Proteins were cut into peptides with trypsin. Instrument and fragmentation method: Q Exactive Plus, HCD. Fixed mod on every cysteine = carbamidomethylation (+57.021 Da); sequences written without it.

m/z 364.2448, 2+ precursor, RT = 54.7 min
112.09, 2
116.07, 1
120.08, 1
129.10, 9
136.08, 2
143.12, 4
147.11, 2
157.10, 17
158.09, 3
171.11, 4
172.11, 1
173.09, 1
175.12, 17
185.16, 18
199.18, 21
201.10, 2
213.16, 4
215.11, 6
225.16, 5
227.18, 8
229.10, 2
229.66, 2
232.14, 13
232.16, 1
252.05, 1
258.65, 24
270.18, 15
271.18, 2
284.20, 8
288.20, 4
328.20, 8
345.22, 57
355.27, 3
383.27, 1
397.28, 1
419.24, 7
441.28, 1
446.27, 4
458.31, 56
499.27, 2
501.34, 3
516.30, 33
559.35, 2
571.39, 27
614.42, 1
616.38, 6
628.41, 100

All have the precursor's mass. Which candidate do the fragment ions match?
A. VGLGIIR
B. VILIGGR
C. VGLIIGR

C.

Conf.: 99%
Assigned peaks: {"imm. R-NH3": 112.09, "a2": 129.10, "internal GL-CO": 143.12, "b2": 157.10, "y1-NH3": 158.09, "internal GL": 171.11, "y1": 175.12, "internal LI-CO": 199.18, "y2-NH3": 215.11, "internal LI": 227.18, "y4 2+": 229.66, "y2": 232.14, "b3": 270.18, "internal GLI": 284.20, "y3-NH3": 328.20, "y3": 345.22, "a4": 355.27, "b4": 383.27, "internal GLII": 397.28, "y4-NH3": 441.28, "y4": 458.31, "y5": 571.39, "y6": 628.41}